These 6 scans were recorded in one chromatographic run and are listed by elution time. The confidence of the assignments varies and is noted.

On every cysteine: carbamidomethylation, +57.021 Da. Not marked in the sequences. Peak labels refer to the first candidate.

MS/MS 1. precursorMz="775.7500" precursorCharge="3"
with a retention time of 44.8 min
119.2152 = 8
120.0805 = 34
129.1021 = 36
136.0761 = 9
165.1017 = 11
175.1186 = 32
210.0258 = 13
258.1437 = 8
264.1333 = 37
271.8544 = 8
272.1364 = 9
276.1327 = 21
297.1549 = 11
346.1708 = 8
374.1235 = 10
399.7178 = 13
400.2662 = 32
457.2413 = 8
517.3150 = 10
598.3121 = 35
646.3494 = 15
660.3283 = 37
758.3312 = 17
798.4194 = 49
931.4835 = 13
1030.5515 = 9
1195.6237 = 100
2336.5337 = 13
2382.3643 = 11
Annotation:
mz,ion
175.1186,y_1
400.2662,y_3
798.4194,y_6
399.7178,y_6^2
1195.6237,y_10
598.3121,y_10^2
276.1327,b_2
517.3150,b_4
646.3494,b_5
931.4835,b_8
1030.5515,b_9
457.2413,b_8-H2O^2
297.1549,int PAQ
120.0805,Imm-F
Likeliest peptide: FQKIEPSTVVPAQTPWDKPR selected as M+1
ID confidence: 90%
Calculated monoisotopic mass: 2323.2325 Da | Organism: Homo sapiens

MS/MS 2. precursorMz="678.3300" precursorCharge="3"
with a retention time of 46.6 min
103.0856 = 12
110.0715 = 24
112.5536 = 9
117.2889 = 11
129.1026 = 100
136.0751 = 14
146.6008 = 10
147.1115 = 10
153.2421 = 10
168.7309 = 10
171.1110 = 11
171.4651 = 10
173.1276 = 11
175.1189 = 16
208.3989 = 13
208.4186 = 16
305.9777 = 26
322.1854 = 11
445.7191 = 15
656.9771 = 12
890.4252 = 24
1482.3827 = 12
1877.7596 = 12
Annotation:
mz,ion
175.1189,y_1
322.1854,y_2
890.4252,y_7
445.7191,y_7^2
171.1110,b_2
110.0715,Imm-H
Likeliest peptide: GLHEFDSLKDPEVNEFR selected as M+1
ID confidence: 90%
Calculated monoisotopic mass: 2030.9698 Da | Organism: Homo sapiens

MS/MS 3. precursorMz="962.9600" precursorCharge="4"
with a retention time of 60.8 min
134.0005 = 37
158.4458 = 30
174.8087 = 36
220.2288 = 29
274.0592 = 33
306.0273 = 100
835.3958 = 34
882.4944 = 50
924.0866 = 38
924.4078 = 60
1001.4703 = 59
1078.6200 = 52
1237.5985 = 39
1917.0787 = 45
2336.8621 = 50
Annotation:
mz,ion
1001.4703,y_8
1237.5985,y_10
924.0866,y_23^3
882.4944,b_8
1078.6200,b_10
Likeliest peptide: REIVGVVEPVPHDETYCDPASLFHVSNDYSFIR selected as M+1
ID confidence: 60%
Could also be: something else, probability 40%

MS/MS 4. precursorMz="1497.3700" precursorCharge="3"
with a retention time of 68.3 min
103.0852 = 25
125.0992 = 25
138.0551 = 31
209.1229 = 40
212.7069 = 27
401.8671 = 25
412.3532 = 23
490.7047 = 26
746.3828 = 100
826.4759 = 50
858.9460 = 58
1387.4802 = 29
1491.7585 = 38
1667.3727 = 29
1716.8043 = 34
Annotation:
mz,ion
1491.7585,y_12
746.3828,y_12^2
858.9460,y_14^2
Likeliest peptide: EMDSCPVVGEFPCQNDINLSQAPALPQPEVIQNMTEFKR selected as M+1
ID confidence: 35%
Could also be: EMDSCPVVGEFPCQN(deam)DINLSQAPALPQPEVIQNMTEFKR, probability 10%; EMDSCPVVGEFPCQNDIN(deam)LSQAPALPQPEVIQNMTEFKR, probability 10%; something else, probability 45%
Either deamidation, or the instrument picked a heavier isotope.

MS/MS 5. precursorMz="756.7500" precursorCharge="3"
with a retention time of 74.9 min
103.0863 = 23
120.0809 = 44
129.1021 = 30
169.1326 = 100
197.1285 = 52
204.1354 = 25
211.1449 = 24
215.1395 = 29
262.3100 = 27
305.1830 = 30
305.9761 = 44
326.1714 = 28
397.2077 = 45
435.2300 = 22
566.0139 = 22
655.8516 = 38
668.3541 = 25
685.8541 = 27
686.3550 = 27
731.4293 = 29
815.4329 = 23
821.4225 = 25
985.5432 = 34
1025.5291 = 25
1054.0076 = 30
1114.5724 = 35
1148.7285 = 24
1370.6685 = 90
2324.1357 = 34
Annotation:
mz,ion
731.4293,y_5
1025.5291,y_7
1370.6685,y_10
685.8541,y_10^2
821.4225,y_13^2
397.2077,b_4-NH3
120.0809,Imm-F
686.3550,y_10^2 M+1
Likeliest peptide: QALTIVGTLPFTYMLEKWR selected as M+1
ID confidence: 60%
Could also be: something else, probability 40%

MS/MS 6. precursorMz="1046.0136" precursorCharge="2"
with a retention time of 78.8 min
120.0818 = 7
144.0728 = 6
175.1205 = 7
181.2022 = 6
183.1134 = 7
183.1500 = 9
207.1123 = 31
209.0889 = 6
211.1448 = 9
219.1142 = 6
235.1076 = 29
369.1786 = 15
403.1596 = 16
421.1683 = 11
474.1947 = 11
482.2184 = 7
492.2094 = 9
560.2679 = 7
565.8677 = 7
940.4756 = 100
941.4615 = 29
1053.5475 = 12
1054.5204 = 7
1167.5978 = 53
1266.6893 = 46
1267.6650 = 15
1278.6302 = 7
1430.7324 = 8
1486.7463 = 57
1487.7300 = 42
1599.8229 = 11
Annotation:
mz,ion
175.1205,y_1
482.2184,y_3
940.4756,y_7
1053.5475,y_8
1167.5978,y_9
1266.6893,y_10
1486.7463,y_12
1599.8229,y_13
235.1076,b_2
421.1683,b_4
492.2094,b_5
403.1596,b_4-H2O
474.1947,b_5-H2O
207.1123,a_2
183.1500,int LP-CO
211.1448,int LP
219.1142,int FA
120.0818,Imm-F
Likeliest peptide: SFADALGYVNLPLTFFCR
ID confidence: 99%
Calculated monoisotopic mass: 2090.0295 Da | Precursor error: -8.1 ppm | Organism: Homo sapiens

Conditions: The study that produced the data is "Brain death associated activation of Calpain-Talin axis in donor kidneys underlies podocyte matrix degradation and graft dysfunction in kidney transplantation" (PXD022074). Sample: Homo sapiens. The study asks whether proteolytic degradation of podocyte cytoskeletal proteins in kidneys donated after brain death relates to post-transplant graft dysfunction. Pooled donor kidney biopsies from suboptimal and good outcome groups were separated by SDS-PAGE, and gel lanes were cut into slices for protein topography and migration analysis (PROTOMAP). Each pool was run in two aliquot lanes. The sample: run type: fraction series; material: kidney cortex biopsy, pooled; fraction: gel slice 07. Digest: trypsin. The peptides were measured on Q Exactive HF.